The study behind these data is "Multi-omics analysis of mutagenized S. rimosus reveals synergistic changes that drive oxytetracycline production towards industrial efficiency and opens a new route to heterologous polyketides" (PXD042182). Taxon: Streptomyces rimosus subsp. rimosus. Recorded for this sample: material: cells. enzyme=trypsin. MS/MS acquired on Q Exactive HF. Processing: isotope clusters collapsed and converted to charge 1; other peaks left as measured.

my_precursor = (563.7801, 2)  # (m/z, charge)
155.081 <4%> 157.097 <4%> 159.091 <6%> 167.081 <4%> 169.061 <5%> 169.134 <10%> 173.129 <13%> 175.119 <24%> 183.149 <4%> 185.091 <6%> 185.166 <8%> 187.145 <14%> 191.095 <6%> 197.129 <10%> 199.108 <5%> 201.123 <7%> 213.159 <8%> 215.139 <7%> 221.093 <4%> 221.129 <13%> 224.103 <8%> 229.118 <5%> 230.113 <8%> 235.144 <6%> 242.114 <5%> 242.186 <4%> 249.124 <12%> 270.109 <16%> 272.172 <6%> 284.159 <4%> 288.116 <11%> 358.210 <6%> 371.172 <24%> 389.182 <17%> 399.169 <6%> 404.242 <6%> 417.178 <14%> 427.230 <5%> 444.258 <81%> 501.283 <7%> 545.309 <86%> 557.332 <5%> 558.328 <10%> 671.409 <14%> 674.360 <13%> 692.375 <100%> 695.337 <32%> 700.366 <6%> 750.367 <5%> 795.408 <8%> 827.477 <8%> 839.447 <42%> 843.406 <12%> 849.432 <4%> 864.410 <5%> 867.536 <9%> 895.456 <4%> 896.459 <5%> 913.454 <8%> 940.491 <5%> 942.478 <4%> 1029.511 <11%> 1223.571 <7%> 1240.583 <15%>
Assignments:
* 175.119 = y1+ +R
* 444.258 = y4+ +PAT
* 545.309 = y5+ +T
* 692.375 = y6+ +F
* 839.447 = y7+ +F
* 940.491 = y8+ +T
* 288.116 = b3+ +EGT
* 427.230 = y4-NH3+
* 674.360 = y6-H2O+
* 169.061 = b2-H2O+
* 270.109 = b3-H2O+
* 417.178 = b4-H2O+
* 199.108 = TP internal
* 221.129 = TF-CO internal
* 249.124 = TF internal
First choice: EGTFFTPATR (very high)
Modifications: none; Formula: C51H75N13O16; Calculated mass: 1125.5455 Da; Precursor mass error: +0.2 ppm; Explained intensity: 52%; Bonds covered: 6 of 9; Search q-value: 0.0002; Source protein: DUF11 domain-containing protein (SRIMR7_04780, A0ABY3YVC4); Residues: 158-167; Residues the ladder does not order: E1-G2, P7-T9